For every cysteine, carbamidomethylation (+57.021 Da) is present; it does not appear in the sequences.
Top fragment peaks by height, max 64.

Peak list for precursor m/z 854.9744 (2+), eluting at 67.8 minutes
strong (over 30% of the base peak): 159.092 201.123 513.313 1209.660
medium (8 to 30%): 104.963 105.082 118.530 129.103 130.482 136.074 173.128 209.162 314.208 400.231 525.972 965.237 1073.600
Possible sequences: {"TVLWPNGLSLDIPAGR": "good"}
Molecular formula: C78H125N21O22
Precursor mass error: +2.0 ppm
Bond coverage: 5 of 15
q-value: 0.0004
Protein match: Prolow-density lipoprotein receptor-related protein 1 (LRP1, Q07954)
Protein's organism: Homo sapiens
Annotation:
imm W: 159.092
a2: 173.128
b2: 201.123
b3: 314.208
y4: 400.231
y5: 513.313
y12: 1209.660

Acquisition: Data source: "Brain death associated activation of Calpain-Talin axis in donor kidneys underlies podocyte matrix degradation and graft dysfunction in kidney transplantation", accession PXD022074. The sample originates from Homo sapiens. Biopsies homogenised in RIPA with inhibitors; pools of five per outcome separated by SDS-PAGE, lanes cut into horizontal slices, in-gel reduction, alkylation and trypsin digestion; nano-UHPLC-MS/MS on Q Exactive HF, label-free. Sample conditions: run type: fraction series; material: kidney cortex biopsy, pooled; fraction: gel slice 01. Proteolysis: trypsin. The instrument used was Q Exactive HF.